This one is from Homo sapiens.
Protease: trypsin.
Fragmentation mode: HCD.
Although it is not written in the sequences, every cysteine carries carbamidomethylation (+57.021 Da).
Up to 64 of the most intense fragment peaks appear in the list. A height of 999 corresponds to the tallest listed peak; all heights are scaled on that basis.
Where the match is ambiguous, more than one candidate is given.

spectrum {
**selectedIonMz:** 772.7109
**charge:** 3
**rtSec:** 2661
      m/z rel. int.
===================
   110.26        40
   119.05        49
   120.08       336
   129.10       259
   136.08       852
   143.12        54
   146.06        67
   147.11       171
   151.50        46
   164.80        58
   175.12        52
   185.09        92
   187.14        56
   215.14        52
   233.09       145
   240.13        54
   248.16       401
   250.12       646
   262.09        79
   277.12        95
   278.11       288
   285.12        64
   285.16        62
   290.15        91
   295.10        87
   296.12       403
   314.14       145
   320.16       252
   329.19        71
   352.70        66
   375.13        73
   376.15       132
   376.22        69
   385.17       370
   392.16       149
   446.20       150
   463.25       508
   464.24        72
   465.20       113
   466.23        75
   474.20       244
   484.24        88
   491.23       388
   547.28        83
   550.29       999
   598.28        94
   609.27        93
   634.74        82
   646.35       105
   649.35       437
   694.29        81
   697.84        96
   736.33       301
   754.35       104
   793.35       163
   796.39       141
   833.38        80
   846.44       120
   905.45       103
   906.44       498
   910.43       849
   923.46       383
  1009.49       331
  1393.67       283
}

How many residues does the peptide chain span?
Residue count: 22.

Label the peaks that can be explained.
147.11: y(1), 248.16: y(2), 376.22: y(3), 463.25: y(4), 550.29: y(5), 649.35: y(6), 796.39: y(7), 910.43: y(8), 1009.49: y(9), 1393.67: y(13), 278.11: b(2), 392.16: b(4), 491.23: b(5), 923.46: b(9), 129.10: y(1)-H2O, 846.44: y(8)-CH4SO, 375.13: b(4)-NH3, 474.20: b(5)-NH3, 736.33: b(7)-NH3, 793.35: b(8)-NH3, 905.45: b(9)-H2O, 906.44: b(9)-NH3, 250.12: a(2), 185.09: PS internal, 262.09: NM[Oxidation] internal, 285.16: AVN internal, 296.12: PSE-H2O internal, 314.14: PSE internal, 320.16: GVY internal, 385.17: PSEA internal, 484.24: PSEAV internal, 598.28: PSEAVN internal, 136.08: immonium Y

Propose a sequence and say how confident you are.
NYGGVYVGLPSEAVNM[Oxidation]VSSQTK (prob. 99%)

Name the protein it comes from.
Overexpressed in colon carcinoma 1 protein (OCC1, Q8TAD7), residues 37 to 58.

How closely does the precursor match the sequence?
m/z (calc) = 772.7107; error = +0.2 ppm.

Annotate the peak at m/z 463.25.
The annotation at m/z 463.25 is y(4), which stands for the last 4 residues (SQTK), charge 1+.

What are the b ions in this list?
b2, b4, b5 and b9.